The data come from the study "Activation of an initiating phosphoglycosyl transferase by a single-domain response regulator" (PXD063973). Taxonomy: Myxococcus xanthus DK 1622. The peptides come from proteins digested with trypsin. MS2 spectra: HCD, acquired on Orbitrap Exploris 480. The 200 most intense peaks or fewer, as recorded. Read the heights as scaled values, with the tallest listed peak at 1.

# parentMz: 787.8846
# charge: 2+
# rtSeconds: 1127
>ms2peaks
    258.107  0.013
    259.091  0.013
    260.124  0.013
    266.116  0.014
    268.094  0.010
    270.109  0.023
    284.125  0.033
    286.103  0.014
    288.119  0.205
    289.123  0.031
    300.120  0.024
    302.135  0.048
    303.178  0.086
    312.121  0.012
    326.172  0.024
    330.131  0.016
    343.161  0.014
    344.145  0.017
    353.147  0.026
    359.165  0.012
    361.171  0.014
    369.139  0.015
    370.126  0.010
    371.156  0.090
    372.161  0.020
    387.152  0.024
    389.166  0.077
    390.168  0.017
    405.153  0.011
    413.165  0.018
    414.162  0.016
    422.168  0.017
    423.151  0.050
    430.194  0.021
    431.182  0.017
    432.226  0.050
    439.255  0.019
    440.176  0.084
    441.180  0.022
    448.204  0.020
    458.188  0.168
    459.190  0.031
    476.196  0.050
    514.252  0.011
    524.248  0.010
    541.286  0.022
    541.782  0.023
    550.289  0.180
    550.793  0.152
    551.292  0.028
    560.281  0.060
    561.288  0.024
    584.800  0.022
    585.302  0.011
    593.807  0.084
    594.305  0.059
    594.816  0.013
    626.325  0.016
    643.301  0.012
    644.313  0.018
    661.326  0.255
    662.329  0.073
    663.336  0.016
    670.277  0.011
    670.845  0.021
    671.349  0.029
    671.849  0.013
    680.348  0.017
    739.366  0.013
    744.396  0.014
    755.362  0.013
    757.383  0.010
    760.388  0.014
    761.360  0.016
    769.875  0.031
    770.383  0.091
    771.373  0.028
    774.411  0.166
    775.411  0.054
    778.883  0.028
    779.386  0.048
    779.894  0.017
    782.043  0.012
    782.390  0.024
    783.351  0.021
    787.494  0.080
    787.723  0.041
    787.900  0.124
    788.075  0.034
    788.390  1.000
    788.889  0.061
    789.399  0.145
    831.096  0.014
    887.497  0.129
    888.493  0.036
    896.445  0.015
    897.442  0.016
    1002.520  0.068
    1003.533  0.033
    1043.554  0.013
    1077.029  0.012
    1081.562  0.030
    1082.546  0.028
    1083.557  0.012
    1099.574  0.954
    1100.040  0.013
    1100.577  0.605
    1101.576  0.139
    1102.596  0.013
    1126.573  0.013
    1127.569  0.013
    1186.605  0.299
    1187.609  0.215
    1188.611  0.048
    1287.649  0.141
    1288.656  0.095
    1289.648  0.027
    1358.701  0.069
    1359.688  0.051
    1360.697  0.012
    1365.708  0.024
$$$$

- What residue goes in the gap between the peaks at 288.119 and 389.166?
  A gap of 101.047 fits threonine (T), residue mass 101.048.

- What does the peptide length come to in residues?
  It has 14 residues.

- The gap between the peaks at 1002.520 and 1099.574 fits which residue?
  gap=97.054; residue=proline (P); residue mass=97.053

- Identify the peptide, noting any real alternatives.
  SEATSPDLLTQEQR, 99%

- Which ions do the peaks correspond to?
  303.18: y2
432.23: y3
560.28: y4
661.33: y5
774.41: y6
887.50: y7
1002.52: y8
1099.57: y9
550.29: y9^2+
1186.61: y10
593.81: y10^2+
1287.65: y11
1358.70: y12
288.12: b3
389.17: b4
476.20: b5
757.38: y6-NH3
1081.56: y9-H2O
1082.55: y9-NH3
541.29: y9-H2O^2+
541.78: y9-NH3^2+
584.80: y10-H2O^2+
670.85: y12-H2O^2+
270.11: b3-H2O
371.16: b4-H2O
458.19: b5-H2O
670.28: b7-H2O
783.35: b8-H2O
896.45: b9-H2O
260.12: a3
361.17: a4
448.20: a5
778.88: p-H2O^2+
258.11: internal-QE
284.13: internal-EAT-H2O
300.12: internal-SPD
302.14: internal-EAT
326.17: internal-PDL
439.26: internal-PDLL
289.12: b3 iso1
372.16: b4-H2O iso1
390.17: b4 iso1
459.19: b5-H2O iso1
550.79: y9^2+ iso1
551.29: y9^2+ iso2
561.29: y4 iso1
585.30: y10-H2O^2+ iso1
594.31: y10^2+ iso1
662.33: y5 iso1
663.34: y5 iso2
671.35: y12-H2O^2+ iso1
671.85: y12-H2O^2+ iso2
775.41: y6 iso1
779.39: p-H2O^2+ iso1
779.89: p-H2O^2+ iso2
888.49: y7 iso1
897.44: b9-H2O iso1
1083.56: y9-NH3 iso1
1100.58: y9 iso1
1101.58: y9 iso2
1187.61: y10 iso1
1188.61: y10 iso2
1288.66: y11 iso1
1289.65: y11 iso2

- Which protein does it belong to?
  Outer membrane efflux protein (MXAN_7436, Q1CVN2), residues 38 to 51.

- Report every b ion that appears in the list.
  b3, b4 and b5.